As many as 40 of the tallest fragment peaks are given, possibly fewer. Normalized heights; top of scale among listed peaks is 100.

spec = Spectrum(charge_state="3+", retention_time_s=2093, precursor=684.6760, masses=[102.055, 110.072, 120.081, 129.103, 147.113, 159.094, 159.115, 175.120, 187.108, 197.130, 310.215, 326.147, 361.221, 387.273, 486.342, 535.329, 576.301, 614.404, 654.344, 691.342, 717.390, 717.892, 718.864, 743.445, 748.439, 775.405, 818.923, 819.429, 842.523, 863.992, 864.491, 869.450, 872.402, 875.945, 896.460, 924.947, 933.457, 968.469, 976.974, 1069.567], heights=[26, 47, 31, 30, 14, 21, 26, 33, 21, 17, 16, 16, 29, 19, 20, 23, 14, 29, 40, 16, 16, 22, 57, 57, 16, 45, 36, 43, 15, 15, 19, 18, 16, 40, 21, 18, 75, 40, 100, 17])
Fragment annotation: 175.120 is y1; 361.221 is y3; 654.344 is y11^2; 718.864 is y12^2; 775.405 is y13^2; 818.923 is y14^2; 875.945 is y15^2; 933.457 is y16^2; 976.974 is y17^2; 187.108 is b2; 924.947 is y16-NH3^2; 968.469 is y17-NH3^2; 159.115 is a2; 102.055 is immonium E; 120.081 is immonium F; 819.429 is y14^2 isotope
Sequence: VSDNSLEATFERNLDSVR
Confidence: firm
Competing matches: -
Error: +6.9 ppm; Species: Methanococcus maripaludis; Measured neutral mass: 2051.006 Da; Residues whose order the peaks leave open: A8-D15, S16-V17
Likely also present: QADLIVMAHHTKEGEVEEAEIGSTVEQVVLR, 5+, precursor 684.36. Ions: 387.273 is y3; 486.342 is y4; 614.404 is y5; 743.445 is y6

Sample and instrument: Species in the dataset: Nitratidesulfovibrio vulgaris str. Hildenborough and Methanococcus maripaludis S2. The sample: material: whole cells; medium: CCMA medium, anaerobic, 37 °C; time: stationary phase. The digestion used trypsin. MS instrument: Orbitrap Exploris 480 | fragmentation: HCD.